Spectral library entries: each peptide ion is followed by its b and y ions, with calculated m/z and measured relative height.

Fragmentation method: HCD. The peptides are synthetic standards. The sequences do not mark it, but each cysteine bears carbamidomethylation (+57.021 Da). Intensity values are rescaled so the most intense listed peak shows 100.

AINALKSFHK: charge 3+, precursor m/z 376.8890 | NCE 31
147.113(46) [y1] 185.128(34) [b2] 284.172(56) [y2] 299.171(72) [b3]
323.687(10) [y5^2] 370.208(4) [b4] 380.229(20) [y6^2] 415.748(32) [y7^2]
431.240(21) [y3] 472.769(70) [y8^2] 518.272(100) [y4] 529.311(18) [y9^2]
646.367(90) [y5] 759.451(63) [y6] 830.488(26) [y7] 944.531(10) [y8]

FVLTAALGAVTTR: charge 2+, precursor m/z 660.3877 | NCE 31
175.119(7) [y1] 247.144(77) [b2] 276.167(3) [y2] 359.216(1) [y7^2]
360.228(13) [b3] 377.214(11) [y3] 461.276(8) [b4] 476.283(10) [y4]
480.777(1) [y10^2] 532.313(5) [b5] 537.319(1) [y11^2] 547.320(15) [y5]
603.350(10) [b6] 604.341(100) [y6] 716.434(2) [b7] 717.425(47) [y7]
773.456(1) [b8] 788.462(59) [y8] 859.500(47) [y9] 960.547(55) [y10]
1073.631(43) [y11]

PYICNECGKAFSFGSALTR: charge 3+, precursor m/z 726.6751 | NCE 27
175.119(15) [y1] 261.123(64) [b2] 374.207(18) [b3] 547.320(7) [y5]
597.258(18) [b10^2] 604.341(38) [y6] 621.336(9) [y12^2] 701.351(20) [y13^2]
751.410(28) [y7] 777.324(10) [b6] 822.894(24) [y15^2] 838.442(51) [y8]
902.909(77) [y16^2] 959.451(100) [y17^2] 985.510(43) [y9] 1040.983(57) [y18^2]
1056.547(47) [y10] 1184.642(8) [y11] 1241.664(9) [y12]

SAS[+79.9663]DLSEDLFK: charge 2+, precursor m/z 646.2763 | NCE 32
147.113(36) [y1] 159.076(5) [b2] 294.181(34) [y2] 326.075(5) [b3]
407.265(18) [y3] 441.102(7) [b4] 522.292(17) [y4] 651.335(22) [y5]
738.367(100) [y6] 851.451(43) [y7] 966.478(35) [y8]

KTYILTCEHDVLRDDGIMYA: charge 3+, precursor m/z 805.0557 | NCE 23
230.150(4) [b2] 253.118(43) [y2] 384.159(9) [y3] 506.297(2) [b4]
573.784(4) [b9^2] 619.381(3) [b5] 631.298(5) [b10^2] 634.303(2) [y11^2]
680.832(4) [b11^2] 737.374(2) [b12^2] 872.938(2) [b14^2] 897.893(4) [y15^2]
930.451(11) [b15^2] 954.435(10) [y16^2] 958.962(8) [b16^2] 1010.977(6) [y17^2]
1015.504(58) [b17^2] 1053.503(3) [y9] 1081.024(100) [b18^2] 1092.509(11) [y18^2]
1143.032(22) [y19^2] 1152.572(2) [y10] 1162.556(4) [b19^2]

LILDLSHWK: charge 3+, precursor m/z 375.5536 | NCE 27
147.113(7) [y1] 227.175(32) [b2] 235.629(2) [y3^2] 279.145(2) [y4^2]
333.192(37) [y2] 335.687(19) [y5^2] 393.201(19) [y6^2] 449.743(53) [y7^2]
455.286(2) [b4] 470.251(22) [y3] 506.285(6) [y8^2] 557.283(46) [y4]
670.367(56) [y5] 785.394(100) [y6] 898.478(17) [y7]

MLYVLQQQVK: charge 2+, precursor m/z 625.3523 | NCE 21
147.113(35) [y1] 245.132(71) [b2] 246.181(18) [y2] 374.240(12) [y3]
408.195(59) [b3] 502.298(18) [y4] 503.290(71) [y8^2] 507.264(41) [b4]
559.832(12) [y9^2] 620.348(24) [b5] 630.357(59) [y5] 743.441(82) [y6]
748.406(12) [b6] 842.509(65) [y7] 1004.523(12) [b8] 1005.573(100) [y8]
1103.592(18) [b9]

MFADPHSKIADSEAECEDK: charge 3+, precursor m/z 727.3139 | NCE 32
147.113(9) [y1] 262.140(14) [y2] 279.116(42) [b2] 350.153(14) [b3]
391.182(4) [y3] 457.713(4) [b8^2] 465.180(14) [b4] 551.213(16) [y4]
680.256(9) [y5] 699.292(2) [b6] 715.324(1) [b13^2] 741.325(6) [y13^2]
750.843(2) [b14^2] 751.293(25) [y6] 786.324(1) [b7] 809.854(13) [y14^2]
815.364(4) [b15^2] 858.381(100) [y15^2] 880.335(8) [y7] 914.419(4) [b8]
915.894(9) [y16^2] 951.413(28) [y17^2] 967.367(20) [y8] 1024.947(21) [y18^2]
1082.394(15) [y9] 1153.431(22) [y10] 1266.515(11) [y11] 1394.610(4) [y12]
1481.642(6) [y13]

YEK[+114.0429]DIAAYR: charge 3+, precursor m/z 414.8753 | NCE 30
175.119(23) [y1] 205.113(2) [y3^2] 240.632(2) [y4^2] 293.113(15) [b2]
325.643(2) [b4^2] 338.182(30) [y2] 409.219(93) [y3] 475.756(1) [y7^2]
480.257(100) [y4] 535.251(4) [b3] 593.341(10) [y5] 650.278(11) [b4]
708.367(10) [y6] 763.362(4) [b5]

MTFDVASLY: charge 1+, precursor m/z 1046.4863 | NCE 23
233.095(3) [b2] 295.165(3) [y2] 380.164(2) [b3] 382.197(2) [y3]
453.234(8) [y4] 495.191(32) [b4] 552.303(11) [y5] 594.259(69) [b5]
665.296(78) [b6] 667.330(5) [y6] 752.328(66) [b7] 814.398(6) [y7]
865.412(100) [b8]